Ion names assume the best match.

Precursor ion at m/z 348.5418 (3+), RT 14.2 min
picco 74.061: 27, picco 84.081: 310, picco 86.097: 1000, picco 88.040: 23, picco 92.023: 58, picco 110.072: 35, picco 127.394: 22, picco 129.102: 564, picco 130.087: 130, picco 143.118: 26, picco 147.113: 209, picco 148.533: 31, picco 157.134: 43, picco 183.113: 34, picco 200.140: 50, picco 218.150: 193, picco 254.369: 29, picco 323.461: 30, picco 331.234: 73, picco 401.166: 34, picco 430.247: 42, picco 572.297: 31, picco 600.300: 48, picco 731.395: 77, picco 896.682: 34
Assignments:
| m/z | ion |
|---|---|
| 74.061 | y1^2 |
| 84.081 | imm K-NH3 |
| 86.097 | imm L/I |
| 88.040 | imm D |
| 129.102 | y1-H2O |
| 130.087 | y1-NH3 |
| 147.113 | y1 |
| 157.134 | a2 |
| 200.140 | y2-H2O |
| 218.150 | y2 |
| 331.234 | y3 |
| 401.166 | internal DDGI |
| 430.247 | y8^2 |
| 600.300 | b6 |
| 731.395 | y7 |
Peptide candidates:
* LAKDDGIIAK (0.99)
Modified residues: none | Monoisotopic mass: 1042.6023 Da | Explained intensity: 90% | Cleavages seen: 6 of 9 | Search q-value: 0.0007 | From protein: 40S ribosomal protein S21 (LOC103524841, Q0PXU5) | Location: 72-81 | Protein's organism: Diaphorina citri | Residues whose order the peaks leave open: L1-A2, D4-G6

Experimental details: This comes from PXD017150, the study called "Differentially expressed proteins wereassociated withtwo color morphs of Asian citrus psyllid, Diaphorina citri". organism=Diaphorina citri. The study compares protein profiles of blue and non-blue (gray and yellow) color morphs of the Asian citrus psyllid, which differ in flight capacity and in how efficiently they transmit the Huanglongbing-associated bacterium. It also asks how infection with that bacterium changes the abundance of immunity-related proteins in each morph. The enzyme used for digestion was trypsin. The instrument was Q Exactive.